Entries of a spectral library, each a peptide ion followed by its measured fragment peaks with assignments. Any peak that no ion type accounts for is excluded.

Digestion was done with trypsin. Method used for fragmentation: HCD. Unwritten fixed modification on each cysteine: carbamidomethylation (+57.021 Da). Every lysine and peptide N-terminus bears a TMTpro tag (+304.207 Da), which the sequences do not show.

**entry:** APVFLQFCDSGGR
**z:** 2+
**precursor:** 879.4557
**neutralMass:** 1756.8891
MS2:
101.071 / 5 = immonium Q;
112.087 / 5 = immonium R-17;
120.081 / 14 = immonium F;
158.092 / 6 = y1-17;
175.119 / 15 = y1;
305.215 / 45 = cleaved tag;
344.197 / 12 = int PVF;
348.257 / 46 = a1;
376.194 / 86 = y4;
376.252 / 100 = b1;
457.280 / 5 = int PVFL;
491.220 / 6 = y5;
572.374 / 15 = b3;
585.338 / 6 = int PVFLQ;
651.250 / 6 = y6;
719.442 / 17 = b4;
798.321 / 8 = y7;
832.526 / 9 = b5;
909.347 / 6 = y8-17;
926.378 / 11 = y8;
1039.467 / 12 = y9;
1186.531 / 15 = y10;
1285.593 / 5 = y11;
1365.615 / 5 = y12-17;
1382.654 / 91 = y12
//
Confidence: very strong, 99%

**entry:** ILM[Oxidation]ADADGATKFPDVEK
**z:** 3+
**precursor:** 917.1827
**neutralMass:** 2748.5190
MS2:
120.081 / 17 = immonium F;
305.214 / 70 = cleaved tag;
390.304 / 32 = a1;
418.299 / 69 = b1;
451.320 / 100 = y1;
503.388 / 9 = a2;
531.383 / 34 = b2;
580.360 / 23 = y2;
614.420 / 11 = b3-64;
662.414 / 12 = int GATK;
679.431 / 39 = y3;
735.945 / 7 = y7(2+);
749.456 / 7 = b4;
786.466 / 13 = y8(2+);
794.459 / 11 = y4;
800.487 / 27 = b5-64;
850.499 / 20 = y10(2+);
864.480 / 10 = b5;
891.511 / 80 = y5;
895.848 / 39 = prec-64(3+);
911.502 / 11 = prec-17(3+);
930.009 / 9 = b12(2+);
943.529 / 11 = y12(2+);
986.551 / 20 = b7-64;
1001.036 / 8 = y13(2+);
1036.558 / 14 = y14(2+);
1038.581 / 33 = y6;
1050.546 / 13 = b7
//
Confidence: very strong, 99%